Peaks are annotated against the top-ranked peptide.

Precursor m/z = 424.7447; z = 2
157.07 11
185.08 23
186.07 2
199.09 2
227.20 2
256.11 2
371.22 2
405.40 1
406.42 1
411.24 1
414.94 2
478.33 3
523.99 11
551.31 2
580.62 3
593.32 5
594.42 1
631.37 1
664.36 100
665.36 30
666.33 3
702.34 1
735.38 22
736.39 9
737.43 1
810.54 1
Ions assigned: y6 at 664.36; y6 isotope at 665.36; b2 at 185.08; y7 at 735.38; a2 at 157.07; y7 isotope at 736.39; y5 at 593.32; y4 at 478.33; b4 at 371.22; b3 at 256.11; b7 at 702.34; y5 isotope at 594.42; b6 at 631.37
Peptide call: IAADFLAK - 0.99
Mods: none
Calculated monoisotopic mass: 847.4804 Da
Explained intensity: 86%
Measured neutral mass: 847.475 Da

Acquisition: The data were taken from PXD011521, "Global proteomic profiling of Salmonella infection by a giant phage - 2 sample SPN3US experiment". Digested with trypsin. Tandem mass spectra were obtained on LTQ Orbitrap Velos. The fragment scans are low resolution (about ±0.5 m/z).